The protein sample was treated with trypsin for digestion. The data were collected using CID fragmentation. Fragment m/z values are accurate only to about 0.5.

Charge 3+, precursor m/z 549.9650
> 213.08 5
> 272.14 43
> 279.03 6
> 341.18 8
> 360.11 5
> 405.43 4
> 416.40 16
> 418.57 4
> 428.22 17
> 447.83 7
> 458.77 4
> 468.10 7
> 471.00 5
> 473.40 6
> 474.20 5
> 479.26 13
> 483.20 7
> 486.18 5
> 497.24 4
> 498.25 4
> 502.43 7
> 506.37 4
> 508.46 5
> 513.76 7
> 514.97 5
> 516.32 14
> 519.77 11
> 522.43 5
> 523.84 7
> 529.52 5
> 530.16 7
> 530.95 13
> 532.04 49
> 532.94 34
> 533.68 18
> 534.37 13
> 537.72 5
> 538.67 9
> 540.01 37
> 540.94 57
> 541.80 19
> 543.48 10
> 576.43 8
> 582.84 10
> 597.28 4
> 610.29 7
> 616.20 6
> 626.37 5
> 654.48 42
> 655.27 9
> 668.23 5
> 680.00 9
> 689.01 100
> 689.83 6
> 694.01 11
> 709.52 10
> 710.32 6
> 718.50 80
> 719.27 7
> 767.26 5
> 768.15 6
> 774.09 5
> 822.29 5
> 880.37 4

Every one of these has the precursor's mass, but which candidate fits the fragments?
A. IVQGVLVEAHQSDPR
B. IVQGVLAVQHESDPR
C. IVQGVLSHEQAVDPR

Option A. b and y ions matched to peaks: 15 for A, 12 for B and 13 for C.

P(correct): 99%
Fragment assignments:
272.14: y2
519.77: y9++
576.43: y10++
654.48: y12++
718.50: y13++
768.15: y14++
213.08: b2
341.18: b3
497.24: b5
610.29: b6
709.52: b7
523.84: b10++
689.01: b13++
680.00: b13-H2O++
479.26: b5-H2O or y13+++